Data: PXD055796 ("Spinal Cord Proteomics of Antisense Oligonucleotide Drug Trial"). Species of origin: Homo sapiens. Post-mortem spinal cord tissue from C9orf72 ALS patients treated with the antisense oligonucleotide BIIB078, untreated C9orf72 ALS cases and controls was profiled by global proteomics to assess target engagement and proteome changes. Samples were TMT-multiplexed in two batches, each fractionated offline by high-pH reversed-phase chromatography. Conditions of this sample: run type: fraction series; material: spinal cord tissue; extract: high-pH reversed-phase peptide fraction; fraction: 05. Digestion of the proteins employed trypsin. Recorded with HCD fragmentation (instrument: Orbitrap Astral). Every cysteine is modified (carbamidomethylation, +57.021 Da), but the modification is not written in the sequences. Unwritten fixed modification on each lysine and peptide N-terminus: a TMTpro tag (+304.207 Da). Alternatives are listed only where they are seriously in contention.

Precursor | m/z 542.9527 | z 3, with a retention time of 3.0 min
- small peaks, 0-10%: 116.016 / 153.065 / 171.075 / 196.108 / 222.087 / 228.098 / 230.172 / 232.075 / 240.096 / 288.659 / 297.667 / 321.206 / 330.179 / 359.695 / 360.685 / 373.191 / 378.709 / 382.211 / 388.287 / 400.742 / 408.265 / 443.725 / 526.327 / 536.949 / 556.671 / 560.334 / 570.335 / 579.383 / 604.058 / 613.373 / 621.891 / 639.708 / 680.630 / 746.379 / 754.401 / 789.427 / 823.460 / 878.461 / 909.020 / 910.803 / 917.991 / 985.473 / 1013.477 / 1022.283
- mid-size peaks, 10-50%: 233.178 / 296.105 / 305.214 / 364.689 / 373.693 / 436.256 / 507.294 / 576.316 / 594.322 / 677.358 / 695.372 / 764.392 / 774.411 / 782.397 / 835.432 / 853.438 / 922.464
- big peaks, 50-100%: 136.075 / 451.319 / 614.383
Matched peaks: Y immonium (136.075), int(AC) (232.075), cleaved tag (305.214), a1 (408.265), b1 (436.256), y1 (451.319), b2 (507.294), p-H2O+++ (536.949), b3-H2O (576.316), b3 (594.322), y2 (614.383), b4-H2O (677.358), b4 (695.372), b5-H2O (764.392), y3 (774.411), b5 (782.397), b6-H2O (835.432), b6 (853.438), a7 (985.473), b7 (1013.477)
Candidate peptides:
  MASTSACYK 0.99
Mods: only the fixed ones; Formula: C57[13C]14H117N13[15N]4O21S2; Calculated mass: 1625.8402 Da; Mass error: -2.4 ppm; Share of listed intensity explained: 65%; Bond coverage: 8 of 8; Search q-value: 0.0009; Taxon: Homo sapiens; Observed mass: 1625.836 Da; Cleavage: one end was not made by the enzyme